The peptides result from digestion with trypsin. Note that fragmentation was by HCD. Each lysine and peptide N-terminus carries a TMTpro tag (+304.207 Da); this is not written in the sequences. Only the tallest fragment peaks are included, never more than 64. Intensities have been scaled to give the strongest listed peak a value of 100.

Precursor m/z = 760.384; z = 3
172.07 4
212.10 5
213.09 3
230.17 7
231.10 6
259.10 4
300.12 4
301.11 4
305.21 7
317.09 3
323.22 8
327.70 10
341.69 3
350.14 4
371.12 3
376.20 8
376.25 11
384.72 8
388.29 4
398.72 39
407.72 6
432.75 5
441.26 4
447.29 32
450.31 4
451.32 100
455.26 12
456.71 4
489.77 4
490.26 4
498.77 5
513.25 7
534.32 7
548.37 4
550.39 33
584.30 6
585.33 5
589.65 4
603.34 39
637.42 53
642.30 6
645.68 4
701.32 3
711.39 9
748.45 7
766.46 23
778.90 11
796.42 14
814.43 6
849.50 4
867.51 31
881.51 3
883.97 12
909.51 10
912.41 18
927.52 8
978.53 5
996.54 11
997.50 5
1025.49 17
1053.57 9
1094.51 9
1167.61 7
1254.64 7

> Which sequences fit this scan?
AASS(ph)PNLSNGETESVK [confident, 98%]

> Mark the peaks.
y1 (451.32), y2 (550.39), y3 (637.42), y4 (766.46), y5 (867.51), y6 (996.54), y6²⁺ (498.77), y7 (1053.57), y8 (1167.61), y8²⁺ (584.30), y9 (1254.64), b1 (376.25), b2 (447.29), b3 (534.32), b4 (701.32), b6 (912.41), b7 (1025.49), y4-H2O (748.45), y5-H2O (849.50), y6-H2O (978.53), y6-H2O²⁺ (489.77), y6-NH3²⁺ (490.26), b4-H3PO4 (603.34), b6-H3PO4 (814.43), b7-H3PO4 (927.52), b8-H2O (1094.51), a7 (997.50), int(NG) (172.07), int(PN) (212.10), int(ET-H2O) (213.09), int(ET) (231.10), int(SNG) (259.10), int(NGE) (301.11), whole tag (305.21)

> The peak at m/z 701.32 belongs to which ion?
At m/z 701.32: b4, corresponding to the first 4 residues (AASS), charge 1+.

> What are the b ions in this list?
b1, b2, b3, b4, b6 and b7.

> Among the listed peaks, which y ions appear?
y1, y2, y3, y4, y5, y6, y7, y8 and y9.

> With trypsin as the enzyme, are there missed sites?
It has none.